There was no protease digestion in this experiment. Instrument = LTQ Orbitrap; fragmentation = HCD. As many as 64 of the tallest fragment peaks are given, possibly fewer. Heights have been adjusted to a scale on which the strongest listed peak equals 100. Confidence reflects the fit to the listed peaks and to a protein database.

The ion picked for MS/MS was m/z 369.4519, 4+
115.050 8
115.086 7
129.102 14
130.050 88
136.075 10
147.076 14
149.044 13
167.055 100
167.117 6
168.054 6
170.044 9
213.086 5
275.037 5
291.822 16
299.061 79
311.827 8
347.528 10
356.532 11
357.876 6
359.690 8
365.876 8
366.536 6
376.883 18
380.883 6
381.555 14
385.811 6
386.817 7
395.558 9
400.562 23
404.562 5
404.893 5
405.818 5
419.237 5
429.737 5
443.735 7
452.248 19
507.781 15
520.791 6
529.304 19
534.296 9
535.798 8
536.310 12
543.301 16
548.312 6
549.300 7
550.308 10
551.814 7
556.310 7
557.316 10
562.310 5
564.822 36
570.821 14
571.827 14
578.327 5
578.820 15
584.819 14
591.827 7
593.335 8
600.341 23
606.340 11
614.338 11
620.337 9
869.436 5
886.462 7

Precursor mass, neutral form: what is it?
By the relation M = (m/z − 1.00728) × 4, M is 1473.778 Da.

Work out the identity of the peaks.
| m/z | ion |
|---|---|
| 147.08 | y1 |
| 115.05 | b2 |
| 359.69 | b7++ |
| 886.46 | b9 |
| 443.74 | b9++ |
| 507.78 | b10++ |
| 543.30 | b11++ |
| 578.82 | b12++ |
| 614.34 | b13++ |
| 130.05 | y1-NH3 |
| 869.44 | b9-NH3 |
| 534.30 | b11-H2O++ |
| 136.08 | imm. Y |

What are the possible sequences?
GGGYRARPAKAAATQ [confident]

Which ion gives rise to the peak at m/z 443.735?
Identity of m/z 443.735: b9++ - the first 9 residues (GGGYRARPA), charge 2+.